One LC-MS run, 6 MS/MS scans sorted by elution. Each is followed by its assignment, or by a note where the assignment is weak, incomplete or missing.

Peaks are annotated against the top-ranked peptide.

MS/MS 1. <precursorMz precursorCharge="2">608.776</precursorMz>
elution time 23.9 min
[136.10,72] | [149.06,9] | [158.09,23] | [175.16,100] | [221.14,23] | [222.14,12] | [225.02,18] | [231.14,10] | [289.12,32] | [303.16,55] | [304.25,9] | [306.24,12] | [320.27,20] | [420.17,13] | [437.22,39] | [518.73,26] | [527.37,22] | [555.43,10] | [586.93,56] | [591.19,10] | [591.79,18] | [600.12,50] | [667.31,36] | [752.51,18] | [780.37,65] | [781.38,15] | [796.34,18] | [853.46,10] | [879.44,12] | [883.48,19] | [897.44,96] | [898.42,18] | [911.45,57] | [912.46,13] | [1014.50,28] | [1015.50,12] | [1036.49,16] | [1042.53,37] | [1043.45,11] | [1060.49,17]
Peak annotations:
158.09 y1-NH3
175.16 y1
289.12 y2-NH3
303.16 b2-NH3
306.24 y2
320.27 b2
420.17 y3-NH3
437.22 y3
527.37 y8++
600.12 precursor-H2O++
667.31 y5
780.37 b6
781.38 b6 iso1
796.34 y6
879.44 y7-H2O
897.44 y7
898.42 y7 iso1
911.45 b7
912.46 b7 iso1
1014.50 a8
1036.49 y8-NH3
1042.53 b8
1043.45 b8 iso1
Ranked matches:
1. YRTETEMMR	0.99
Mods: none; Share of listed intensity explained: 69%; Protein: Glycine dehydrogenase (decarboxylating) (gcvP, A0QYF7); Order not fixed by the main ion series: T5-E6

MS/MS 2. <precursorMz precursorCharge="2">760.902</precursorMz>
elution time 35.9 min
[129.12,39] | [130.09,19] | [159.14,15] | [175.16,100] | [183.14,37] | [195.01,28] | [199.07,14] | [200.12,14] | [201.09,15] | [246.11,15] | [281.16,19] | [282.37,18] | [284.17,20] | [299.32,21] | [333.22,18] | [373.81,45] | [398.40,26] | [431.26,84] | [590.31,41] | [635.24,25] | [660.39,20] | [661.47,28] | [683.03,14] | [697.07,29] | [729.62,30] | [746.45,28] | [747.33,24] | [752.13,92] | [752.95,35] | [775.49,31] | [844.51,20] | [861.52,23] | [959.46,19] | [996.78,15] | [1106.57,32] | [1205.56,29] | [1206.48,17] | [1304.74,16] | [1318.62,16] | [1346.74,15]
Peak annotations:
159.14 imm W
175.16 y1
183.14 b2-NH3
246.11 y2
281.16 b3-H2O
299.32 b3
333.22 y3
373.81 y6++
398.40 b4
431.26 y7++
590.31 y5
660.39 b6
661.47 y11++
697.07 y12++
746.45 y6
752.13 precursor-H2O++
775.49 b7
844.51 y7-NH3
861.52 y7
959.46 y8-NH3
1106.57 y9-NH3
1205.56 y10-NH3
1206.48 y10-NH3 iso1
1304.74 y11-NH3
1346.74 b12
Ranked matches:
1. KAVVFDDRWASAR	0.99
Mods: none; Share of listed intensity explained: 72%; Protein: Fatty acid synthase (MSMEI_4637, I7GCU8); Order not fixed by the main ion series: F5-D6, W9-A10

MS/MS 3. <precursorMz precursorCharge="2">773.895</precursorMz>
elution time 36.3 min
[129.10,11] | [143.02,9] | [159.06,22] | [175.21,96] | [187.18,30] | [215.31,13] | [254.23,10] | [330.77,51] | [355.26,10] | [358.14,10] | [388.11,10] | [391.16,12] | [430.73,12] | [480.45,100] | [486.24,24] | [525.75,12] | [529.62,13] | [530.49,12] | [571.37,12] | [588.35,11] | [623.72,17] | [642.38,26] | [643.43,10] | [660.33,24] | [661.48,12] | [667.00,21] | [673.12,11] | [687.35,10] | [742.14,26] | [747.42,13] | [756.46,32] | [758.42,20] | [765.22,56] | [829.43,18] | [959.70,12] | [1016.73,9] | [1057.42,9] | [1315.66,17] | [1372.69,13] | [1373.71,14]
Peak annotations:
175.21 y1
187.18 a2
215.31 b2
254.23 b3-H2O
391.16 y3
480.45 y8++
571.37 b6-NH3
588.35 b6
642.38 y5-H2O
643.43 y5-H2O iso1
660.33 y5
661.48 y5 iso1
667.00 y12++
758.42 y6-NH3
765.22 precursor-H2O++
829.43 y7-NH3
959.70 y8
1315.66 y12-NH3
1372.69 b13
Ranked matches:
1. LTGSNDLADLRTDR	0.90
Mods: none; Share of listed intensity explained: 60%; Protein: Xylulose kinase (xylB, I7G1I7); Order not fixed by the main ion series: L1-T2, G3-D6, L7-D9, L10-R11, T12-D13

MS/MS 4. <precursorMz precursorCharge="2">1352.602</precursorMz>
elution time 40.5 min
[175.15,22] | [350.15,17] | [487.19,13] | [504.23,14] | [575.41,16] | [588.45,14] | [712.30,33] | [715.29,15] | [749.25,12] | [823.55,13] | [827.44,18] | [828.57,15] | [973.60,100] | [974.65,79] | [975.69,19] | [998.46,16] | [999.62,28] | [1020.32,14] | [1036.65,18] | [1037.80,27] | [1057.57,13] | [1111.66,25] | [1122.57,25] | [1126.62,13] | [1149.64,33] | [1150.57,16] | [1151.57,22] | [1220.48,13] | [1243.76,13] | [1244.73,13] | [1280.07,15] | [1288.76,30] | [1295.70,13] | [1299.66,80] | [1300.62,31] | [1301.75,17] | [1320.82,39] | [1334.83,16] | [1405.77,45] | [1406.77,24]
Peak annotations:
350.15 b3
487.19 y4-NH3
504.23 y4
575.41 y5
712.30 y6
827.44 y7
1149.64 b21-H2O++
Ranked matches:
1. AYDAQTM(ox)HQM(ox)GAVNEVVDHADLEK	0.60

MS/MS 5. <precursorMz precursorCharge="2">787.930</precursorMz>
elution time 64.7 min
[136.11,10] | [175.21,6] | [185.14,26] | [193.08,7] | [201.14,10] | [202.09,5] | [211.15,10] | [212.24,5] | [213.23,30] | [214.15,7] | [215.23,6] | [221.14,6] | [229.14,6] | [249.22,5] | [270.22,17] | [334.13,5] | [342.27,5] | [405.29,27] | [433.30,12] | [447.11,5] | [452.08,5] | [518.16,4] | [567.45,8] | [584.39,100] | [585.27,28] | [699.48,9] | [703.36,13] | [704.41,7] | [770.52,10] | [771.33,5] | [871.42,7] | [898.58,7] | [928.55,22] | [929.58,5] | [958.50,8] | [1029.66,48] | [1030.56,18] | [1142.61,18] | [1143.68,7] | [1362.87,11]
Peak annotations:
136.11 imm Y
175.21 y1
185.14 a2
213.23 b2
270.22 b3
405.29 a4
433.30 b4
567.45 y5-NH3
584.39 y5
585.27 y5 iso1
699.48 y6
704.41 b7
770.52 y7
771.33 y7 iso1
871.42 y8
928.55 y9
929.58 y9 iso1
1029.66 y10
1030.56 y10 iso1
1142.61 y11
1143.68 y11 iso1
1362.87 y13
Ranked matches:
1. LVGYITGTADPAQLR	0.99
Mods: none; Share of listed intensity explained: 79%; Protein: Linear gramicidin synthetase subunit D (mps2, Q3L891); Order not fixed by the main ion series: L1-V2, P11-L14

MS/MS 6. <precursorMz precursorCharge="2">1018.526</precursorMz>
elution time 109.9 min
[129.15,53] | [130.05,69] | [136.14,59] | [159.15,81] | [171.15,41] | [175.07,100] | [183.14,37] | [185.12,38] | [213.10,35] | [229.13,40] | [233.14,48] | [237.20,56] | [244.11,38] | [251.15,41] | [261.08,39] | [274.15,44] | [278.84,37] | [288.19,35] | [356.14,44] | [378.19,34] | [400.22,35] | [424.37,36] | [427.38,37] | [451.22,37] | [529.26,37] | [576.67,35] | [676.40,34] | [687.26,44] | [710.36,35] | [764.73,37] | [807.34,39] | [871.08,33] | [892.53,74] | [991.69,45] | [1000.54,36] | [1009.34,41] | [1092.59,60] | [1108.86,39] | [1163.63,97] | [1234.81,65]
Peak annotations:
129.15 b2
136.14 imm Y
159.15 imm W
175.07 y1
288.19 y2
356.14 b5-H2O
451.22 y3
892.53 y8
991.69 y9
1009.34 precursor-H2O++
1092.59 y10
1163.63 y11
1234.81 y12
Ranked matches:
1. GASASWELAATVAAAVEYLR	0.90
Mods: none; Share of listed intensity explained: 42%; Protein: Methylmalonyl-CoA mutase small subunit (mutA, A0QX35); Order not fixed by the main ion series: G1-A2, S3-L8, A13-E17

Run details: The biological source of the sample is Mycolicibacterium smegmatis. Conditions of this sample: material: whole cells; medium: Middlebrook 7H9; time: mid-exponential phase (OD600 0.8); genotype: wild type. The protein sample was treated with trypsin for digestion. Source instrument: Orbitrap Fusion. Fragment m/z values are accurate only to about 0.5.